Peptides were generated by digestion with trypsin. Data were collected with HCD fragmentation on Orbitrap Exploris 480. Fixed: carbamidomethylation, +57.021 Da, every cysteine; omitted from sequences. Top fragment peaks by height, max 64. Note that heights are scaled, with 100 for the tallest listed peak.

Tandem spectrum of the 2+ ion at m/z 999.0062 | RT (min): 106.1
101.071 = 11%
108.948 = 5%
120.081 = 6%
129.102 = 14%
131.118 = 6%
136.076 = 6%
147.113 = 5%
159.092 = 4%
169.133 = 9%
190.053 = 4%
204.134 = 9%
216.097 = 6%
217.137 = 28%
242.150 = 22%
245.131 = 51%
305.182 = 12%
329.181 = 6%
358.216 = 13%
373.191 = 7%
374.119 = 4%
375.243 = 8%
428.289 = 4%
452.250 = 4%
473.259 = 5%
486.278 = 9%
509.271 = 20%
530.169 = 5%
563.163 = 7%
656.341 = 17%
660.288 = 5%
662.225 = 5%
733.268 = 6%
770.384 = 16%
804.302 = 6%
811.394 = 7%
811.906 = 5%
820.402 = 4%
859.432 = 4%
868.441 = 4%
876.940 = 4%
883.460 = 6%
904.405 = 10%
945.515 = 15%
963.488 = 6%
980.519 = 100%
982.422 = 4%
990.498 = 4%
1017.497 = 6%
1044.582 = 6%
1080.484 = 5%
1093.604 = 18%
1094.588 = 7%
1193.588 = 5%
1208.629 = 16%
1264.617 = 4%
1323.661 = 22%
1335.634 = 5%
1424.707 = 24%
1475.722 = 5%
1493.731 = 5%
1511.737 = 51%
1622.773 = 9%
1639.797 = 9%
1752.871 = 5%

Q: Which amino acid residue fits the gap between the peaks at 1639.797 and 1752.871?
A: The residue mass of leucine or isoleucine (L/I) is 113.084, which matches the gap of 113.074.

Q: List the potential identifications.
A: LMLQSTDDLPLNFGFTGK - 99%

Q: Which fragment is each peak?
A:
mz,ion
101.071,Q immonium
120.081,F immonium
129.102,y1-H2O
147.113,y1
204.134,y2
216.097,internal QS
217.137,a2
242.150,internal LQ
245.131,b2
305.182,y3
329.181,internal LQS
358.216,b3
373.191,internal MLQ
452.250,y4
486.278,b4
509.271,y5
656.341,y6
770.384,y7
811.394,y15-H2O++
820.402,y15++
876.940,y16++
883.460,y8
904.405,b8
963.488,y9-NH3
980.519,y9
990.498,p-NH3++
1017.497,b9
1093.604,y10
1208.629,y11
1323.661,y12
1424.707,y13
1493.731,y14-H2O
1511.737,y14
1622.773,y15-NH3
1639.797,y15
1752.871,y16